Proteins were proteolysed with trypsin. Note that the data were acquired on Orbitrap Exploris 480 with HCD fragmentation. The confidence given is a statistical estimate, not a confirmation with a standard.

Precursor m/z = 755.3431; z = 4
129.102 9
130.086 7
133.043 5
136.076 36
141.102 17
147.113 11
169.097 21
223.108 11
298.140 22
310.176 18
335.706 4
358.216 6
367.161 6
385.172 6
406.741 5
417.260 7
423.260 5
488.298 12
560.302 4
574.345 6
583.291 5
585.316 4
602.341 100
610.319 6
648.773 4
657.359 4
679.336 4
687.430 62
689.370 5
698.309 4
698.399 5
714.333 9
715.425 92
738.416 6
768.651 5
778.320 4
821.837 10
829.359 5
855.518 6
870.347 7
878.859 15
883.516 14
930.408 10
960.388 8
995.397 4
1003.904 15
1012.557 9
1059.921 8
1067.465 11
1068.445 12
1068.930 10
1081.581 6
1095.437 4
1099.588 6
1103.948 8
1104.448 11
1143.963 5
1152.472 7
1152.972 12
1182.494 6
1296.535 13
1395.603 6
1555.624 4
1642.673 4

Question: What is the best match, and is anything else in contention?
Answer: RLFANLPAESYNSC[Carbamidomethyl]VNDHTDMC[Carbamidomethyl]LYK, probability 0.99

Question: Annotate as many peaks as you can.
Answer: 129.10 = y1-H2O, 130.09 = y1-NH3, 133.04 = imm(C(cam)), 136.08 = imm(Y), 141.10 = int(PA-CO), 147.11 = y1, 169.10 = int(PA), 298.14 = int(PAE), 310.18 = y2, 358.22 = b6++, 385.17 = int(PAES), 406.74 = b7++, 417.26 = b3, 423.26 = y3, 488.30 = b4, 574.35 = a5, 583.29 = y4, 585.32 = b5-NH3, 602.34 = b5, 648.77 = y10++, 687.43 = a6, 698.31 = y11++, 698.40 = b6-NH3, 714.33 = y5, 715.43 = b6, 768.65 = y19+++, 778.32 = y12++, 821.84 = y13++, 829.36 = y6, 855.52 = a8, 870.35 = y14-NH3++, 878.86 = y14++, 883.52 = b8, 930.41 = y7, 960.39 = y15++, 995.40 = y16-NH3++, 1003.90 = y16++, 1012.56 = b9, 1059.92 = y17-NH3++, 1067.47 = y8, 1081.58 = b10-H2O, 1095.44 = y18-NH3++, 1099.59 = b10, 1103.95 = y18++, 1104.45 = y18++ M+1, 1143.96 = y19-NH3++, 1152.47 = y19++, 1152.97 = y19++ M+1, 1182.49 = y9, 1296.54 = y10, 1395.60 = y11, 1555.62 = y12, 1642.67 = y13